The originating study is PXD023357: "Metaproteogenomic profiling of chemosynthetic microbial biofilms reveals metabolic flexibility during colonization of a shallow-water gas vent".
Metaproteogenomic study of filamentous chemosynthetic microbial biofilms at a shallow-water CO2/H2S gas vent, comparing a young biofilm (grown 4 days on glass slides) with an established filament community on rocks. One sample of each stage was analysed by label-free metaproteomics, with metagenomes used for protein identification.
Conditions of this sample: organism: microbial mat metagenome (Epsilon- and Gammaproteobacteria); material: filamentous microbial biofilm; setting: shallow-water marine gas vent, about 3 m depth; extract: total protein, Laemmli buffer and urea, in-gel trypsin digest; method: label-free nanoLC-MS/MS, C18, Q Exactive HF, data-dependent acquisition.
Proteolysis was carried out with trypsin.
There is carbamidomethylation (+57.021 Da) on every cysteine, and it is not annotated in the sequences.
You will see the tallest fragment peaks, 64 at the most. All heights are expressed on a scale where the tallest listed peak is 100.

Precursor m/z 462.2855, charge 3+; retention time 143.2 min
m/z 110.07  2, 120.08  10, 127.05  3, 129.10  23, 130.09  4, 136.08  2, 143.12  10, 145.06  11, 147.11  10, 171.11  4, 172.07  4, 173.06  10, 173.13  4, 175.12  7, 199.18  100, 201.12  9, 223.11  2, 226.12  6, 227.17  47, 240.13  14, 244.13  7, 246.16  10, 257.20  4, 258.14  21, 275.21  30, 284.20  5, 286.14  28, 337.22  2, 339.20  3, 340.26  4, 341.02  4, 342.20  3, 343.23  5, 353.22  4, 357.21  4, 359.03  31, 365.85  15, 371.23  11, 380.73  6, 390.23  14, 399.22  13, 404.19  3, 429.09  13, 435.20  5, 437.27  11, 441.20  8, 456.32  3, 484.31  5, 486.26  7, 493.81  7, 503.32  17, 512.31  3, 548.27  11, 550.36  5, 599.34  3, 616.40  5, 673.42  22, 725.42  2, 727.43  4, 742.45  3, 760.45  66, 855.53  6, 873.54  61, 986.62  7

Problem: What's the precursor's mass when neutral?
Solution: By the relation M = (m/z − 1.00728) × 3, M is 1383.835 Da.

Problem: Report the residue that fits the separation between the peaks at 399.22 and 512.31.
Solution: Subtraction gives 113.09, which matches the residue mass of leucine or isoleucine (L/I) (113.08).

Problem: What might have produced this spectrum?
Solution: DGILILSGILDKK, 0.99

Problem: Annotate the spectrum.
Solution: 147.11 y1, 275.21 y2, 390.23 y3, 503.32 y4, 616.40 y5, 673.42 y6, 337.22 y6(2+), 760.45 y7, 380.73 y7(2+), 873.54 y8, 437.27 y8(2+), 986.62 y9, 493.81 y9(2+), 550.36 y10(2+), 173.06 b2, 286.14 b3, 399.22 b4, 512.31 b5, 129.10 y1-H2O, 130.09 y1-NH3, 257.20 y2-H2O, 742.45 y7-H2O, 855.53 y8-H2O, 145.06 a2, 258.14 a3, 371.23 a4, 484.31 a5, 143.12 internal GI-CO, 171.11 internal GI, 173.13 internal LS-CO, 199.18 internal IL-CO, 201.12 internal LS, 227.17 internal IL, 244.13 internal DK, 284.20 internal GIL, 340.26 internal ILI, 342.20 internal ILD, 357.21 internal LDK

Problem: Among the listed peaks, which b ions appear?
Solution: b2, b3, b4 and b5.

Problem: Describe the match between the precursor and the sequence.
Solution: Referenced to the computed m/z of 462.2852, the error is +0.7 ppm.

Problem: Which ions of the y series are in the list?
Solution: y1, y2, y3, y4, y5, y6, y7, y8, y9 and y10.